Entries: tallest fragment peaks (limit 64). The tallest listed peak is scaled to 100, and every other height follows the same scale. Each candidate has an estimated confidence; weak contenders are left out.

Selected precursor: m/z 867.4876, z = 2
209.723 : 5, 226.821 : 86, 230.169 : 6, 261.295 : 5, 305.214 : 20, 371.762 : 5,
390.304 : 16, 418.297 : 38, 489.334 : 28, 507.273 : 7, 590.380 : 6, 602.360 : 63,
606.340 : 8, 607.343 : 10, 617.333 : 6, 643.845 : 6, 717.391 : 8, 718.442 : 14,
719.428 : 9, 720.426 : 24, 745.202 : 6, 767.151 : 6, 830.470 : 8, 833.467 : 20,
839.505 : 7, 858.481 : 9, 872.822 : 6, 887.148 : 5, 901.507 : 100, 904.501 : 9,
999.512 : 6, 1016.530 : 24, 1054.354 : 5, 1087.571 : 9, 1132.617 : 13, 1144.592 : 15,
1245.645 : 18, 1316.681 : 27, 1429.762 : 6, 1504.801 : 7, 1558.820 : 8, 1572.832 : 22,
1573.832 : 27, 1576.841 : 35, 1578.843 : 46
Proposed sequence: [TMTpro]-LATGAN[Deamidated]ALDTAAAIR
Confidence: 99%
Runners-up: n/a
PTMs: a TMTpro tag on the N-terminus and deamidation on N6
Formula: C68[13C]7H129N19[15N]2O25
Backbone bonds with an ion: 9 of 14
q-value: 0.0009
Fragment annotation:
305.214	tag ion
390.304	a1+
418.297	b1+
489.334	b2+
590.380	b3+
602.360	y6+
717.391	y7+
718.442	b5+
830.470	y8+
833.467	b6+
858.481	parent-H2O++
901.507	y9+
904.501	b7+
999.512	y10-NH3+
1016.530	y10+
1087.571	y11+
1132.617	b9+
1144.592	y12+
1245.645	y13+
1316.681	y14+

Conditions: Enzyme used for proteolysis: trypsin. Mass spectrometer used: Orbitrap Fusion Lumos.